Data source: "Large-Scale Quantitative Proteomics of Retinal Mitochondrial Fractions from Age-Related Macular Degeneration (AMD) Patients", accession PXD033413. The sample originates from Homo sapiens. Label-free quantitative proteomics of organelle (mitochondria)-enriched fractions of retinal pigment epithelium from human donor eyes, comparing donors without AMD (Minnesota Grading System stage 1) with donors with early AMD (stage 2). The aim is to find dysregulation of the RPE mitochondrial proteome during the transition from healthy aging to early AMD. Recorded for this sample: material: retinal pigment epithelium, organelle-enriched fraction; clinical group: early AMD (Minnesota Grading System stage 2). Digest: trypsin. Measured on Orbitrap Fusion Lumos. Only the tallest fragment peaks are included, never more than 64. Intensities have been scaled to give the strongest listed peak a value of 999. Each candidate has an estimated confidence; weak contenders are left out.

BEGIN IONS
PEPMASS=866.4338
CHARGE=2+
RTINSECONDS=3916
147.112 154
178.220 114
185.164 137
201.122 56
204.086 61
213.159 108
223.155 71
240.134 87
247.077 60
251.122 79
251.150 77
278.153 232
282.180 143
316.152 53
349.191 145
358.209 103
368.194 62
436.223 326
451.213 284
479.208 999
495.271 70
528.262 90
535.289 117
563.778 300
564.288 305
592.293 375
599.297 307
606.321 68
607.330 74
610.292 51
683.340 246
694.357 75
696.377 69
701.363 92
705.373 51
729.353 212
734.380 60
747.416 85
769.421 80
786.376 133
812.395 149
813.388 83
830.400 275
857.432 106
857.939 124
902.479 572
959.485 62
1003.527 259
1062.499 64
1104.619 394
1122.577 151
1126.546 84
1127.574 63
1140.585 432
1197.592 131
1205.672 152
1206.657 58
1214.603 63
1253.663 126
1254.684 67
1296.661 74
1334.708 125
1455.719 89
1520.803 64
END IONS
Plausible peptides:
* C(+39.99)VVHIHTPAGAAVSAMK | 70%
Observed mass: 1730.853 Da
Peak assignments:
147.112	y1
278.153	y2
349.191	y3
436.223	y4
535.289	y5
606.321	y6
734.380	y8
902.479	y10
1003.527	y11
1140.585	y12
1253.663	y13
479.208	b4
592.293	b5
729.353	b6
830.400	b7
528.262	b10++
1126.546	b11
563.778	b11++
1197.592	b12
599.297	b12++
1296.661	b13
1122.577	y12-H2O
812.395	b7-H2O
683.340	b14-H2O++
451.213	a4
857.432	parent-H2O++
223.155	internal-HI-CO
251.150	internal-HI
368.194	internal-PAGAA
857.939	parent-H2O++ M+1